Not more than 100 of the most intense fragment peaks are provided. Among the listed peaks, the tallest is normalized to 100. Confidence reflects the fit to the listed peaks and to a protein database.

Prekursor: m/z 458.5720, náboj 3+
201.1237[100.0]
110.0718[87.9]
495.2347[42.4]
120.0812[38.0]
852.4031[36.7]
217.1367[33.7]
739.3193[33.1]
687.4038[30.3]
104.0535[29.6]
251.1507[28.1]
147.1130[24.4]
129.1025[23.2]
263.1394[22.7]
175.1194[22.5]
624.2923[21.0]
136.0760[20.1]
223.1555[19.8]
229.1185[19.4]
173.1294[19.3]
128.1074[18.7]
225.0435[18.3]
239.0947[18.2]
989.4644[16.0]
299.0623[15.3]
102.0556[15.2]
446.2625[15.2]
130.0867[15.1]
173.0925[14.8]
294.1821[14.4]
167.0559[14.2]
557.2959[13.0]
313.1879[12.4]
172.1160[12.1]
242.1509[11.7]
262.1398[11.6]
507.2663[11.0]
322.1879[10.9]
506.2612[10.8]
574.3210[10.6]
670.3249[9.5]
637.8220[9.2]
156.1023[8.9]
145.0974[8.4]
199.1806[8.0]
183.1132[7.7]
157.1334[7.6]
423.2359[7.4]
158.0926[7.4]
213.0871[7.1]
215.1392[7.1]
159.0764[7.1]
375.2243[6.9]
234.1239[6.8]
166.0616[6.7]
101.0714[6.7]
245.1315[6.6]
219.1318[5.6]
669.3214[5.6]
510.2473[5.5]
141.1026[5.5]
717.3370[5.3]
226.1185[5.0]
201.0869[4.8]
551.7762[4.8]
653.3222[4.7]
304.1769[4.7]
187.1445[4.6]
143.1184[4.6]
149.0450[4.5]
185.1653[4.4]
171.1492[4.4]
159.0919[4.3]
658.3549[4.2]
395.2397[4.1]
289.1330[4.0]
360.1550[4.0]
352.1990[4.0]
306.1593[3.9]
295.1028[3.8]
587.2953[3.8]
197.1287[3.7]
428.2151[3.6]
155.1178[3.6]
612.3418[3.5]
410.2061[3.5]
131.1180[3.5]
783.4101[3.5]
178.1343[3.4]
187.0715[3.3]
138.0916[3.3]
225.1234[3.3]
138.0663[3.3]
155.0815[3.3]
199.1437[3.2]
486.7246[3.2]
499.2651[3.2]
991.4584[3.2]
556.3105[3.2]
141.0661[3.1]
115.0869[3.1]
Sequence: VTAIHIDNGFMR (confidence 99%)
Modified residues: none | Calculated mass: 1372.6922 Da | Error: +1.5 ppm | Observed mass: 1372.694 Da
Ions assigned: {"104.05": "imm. M", "110.07": "imm. H", "120.08": "imm. F", "145.10": "int. TA-CO", "155.08": "int. TA-H2O", "158.09": "y1-NH3+", "173.09": "int. TA", "173.13": "a2+", "175.12": "y1+", "183.11": "b2-H2O+", "201.12": "b2+", "223.16": "int. IH-CO", "251.15": "int. IH", "289.13": "y2-NH3+", "306.16": "y2+", "322.19": "int. AIH", "423.24": "int. TAIH", "486.72": "y8-NH3++", "495.23": "y8++", "510.25": "y4+", "551.78": "y9++", "587.30": "y10++", "624.29": "y5+", "637.82": "y11++", "739.32": "y6+", "852.40": "y7+", "989.46": "y8+"}
Probably mixed in: DIIQALDK, 2+, precursor 458.26. Ions: y1+ 147.11, b2+ 229.12, y2+ 262.14, y3+ 375.22, y4+ 446.26, y5+ 574.32, y6+ 687.40

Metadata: Proteins were proteolysed with trypsin. Peptides were fragmented with HCD.